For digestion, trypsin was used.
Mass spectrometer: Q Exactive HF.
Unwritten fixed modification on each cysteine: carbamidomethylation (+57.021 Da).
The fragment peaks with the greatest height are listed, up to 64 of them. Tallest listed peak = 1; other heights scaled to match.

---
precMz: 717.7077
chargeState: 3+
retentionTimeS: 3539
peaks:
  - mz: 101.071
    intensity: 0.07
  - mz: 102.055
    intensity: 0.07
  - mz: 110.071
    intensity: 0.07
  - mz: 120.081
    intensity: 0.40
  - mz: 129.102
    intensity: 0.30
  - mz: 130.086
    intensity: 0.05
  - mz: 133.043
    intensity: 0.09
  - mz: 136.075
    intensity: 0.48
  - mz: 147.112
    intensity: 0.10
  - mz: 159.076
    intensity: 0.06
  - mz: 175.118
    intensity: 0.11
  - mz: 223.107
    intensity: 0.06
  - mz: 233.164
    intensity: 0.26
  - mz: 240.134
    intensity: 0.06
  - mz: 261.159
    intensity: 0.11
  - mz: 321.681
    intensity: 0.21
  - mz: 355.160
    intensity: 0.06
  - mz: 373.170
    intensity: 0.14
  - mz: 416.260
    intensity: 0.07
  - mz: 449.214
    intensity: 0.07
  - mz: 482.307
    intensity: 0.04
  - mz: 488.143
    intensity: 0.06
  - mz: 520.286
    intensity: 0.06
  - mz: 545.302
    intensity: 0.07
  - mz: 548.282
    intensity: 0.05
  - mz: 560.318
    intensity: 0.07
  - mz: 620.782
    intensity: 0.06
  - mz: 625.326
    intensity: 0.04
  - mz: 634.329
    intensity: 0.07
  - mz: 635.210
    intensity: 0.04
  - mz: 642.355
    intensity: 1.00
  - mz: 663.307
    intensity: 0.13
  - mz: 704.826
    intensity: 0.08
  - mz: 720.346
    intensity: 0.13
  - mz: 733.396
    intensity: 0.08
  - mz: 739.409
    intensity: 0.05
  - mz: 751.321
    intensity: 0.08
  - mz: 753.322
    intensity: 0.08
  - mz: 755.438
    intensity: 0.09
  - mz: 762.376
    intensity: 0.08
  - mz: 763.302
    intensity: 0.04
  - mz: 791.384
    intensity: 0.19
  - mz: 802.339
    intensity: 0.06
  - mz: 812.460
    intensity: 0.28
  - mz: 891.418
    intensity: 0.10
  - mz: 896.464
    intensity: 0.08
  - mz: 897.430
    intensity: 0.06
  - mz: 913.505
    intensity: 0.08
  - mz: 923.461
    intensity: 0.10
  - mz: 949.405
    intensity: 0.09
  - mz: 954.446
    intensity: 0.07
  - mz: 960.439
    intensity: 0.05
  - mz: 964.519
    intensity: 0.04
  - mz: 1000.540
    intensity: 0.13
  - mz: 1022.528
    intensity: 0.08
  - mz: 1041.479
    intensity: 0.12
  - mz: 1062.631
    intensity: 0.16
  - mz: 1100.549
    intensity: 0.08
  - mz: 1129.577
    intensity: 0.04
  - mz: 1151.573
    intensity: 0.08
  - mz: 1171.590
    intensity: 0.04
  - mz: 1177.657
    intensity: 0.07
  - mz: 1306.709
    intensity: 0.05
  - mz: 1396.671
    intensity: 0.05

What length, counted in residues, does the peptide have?
Residues: 19.

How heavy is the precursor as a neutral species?
In daltons, 2150.101, from (m/z − 1.00728) × 3.

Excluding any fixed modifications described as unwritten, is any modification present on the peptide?
None to report.

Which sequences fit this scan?
LFPVHDVDVESTGLPEQIR
Est. probability: 0.99

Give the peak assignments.
642.355 = y5, 120.081 = imm. F, 812.460 = y7, 233.164 = a2, 321.681 = y5 2+, 1000.540 = y9, 663.307 = PVHDVD internal, 175.118 = y1, 261.159 = b2, 923.461 = b8, 755.438 = y6, 1022.528 = b9, 913.505 = y8, 1151.573 = b10, 102.055 = imm. E, 449.214 = PVHD internal, 545.302 = y4, 110.071 = imm. H, 101.071 = imm. Q, 416.260 = y3, 355.160 = PEQ internal, 159.076 = TG internal, 548.282 = PVHDV internal, 1396.671 = b13, 625.326 = y5-NH3, 1129.577 = y10
Likely also present: SVKPCDDFYSYACGGWIK, charge 3, m/z 718.32; its peaks: 147.112 = y1, 560.318 = y5, 720.346 = y6, 791.384 = y7, 802.339 = b7, 949.405 = b8, 954.446 = y8, 1041.479 = y9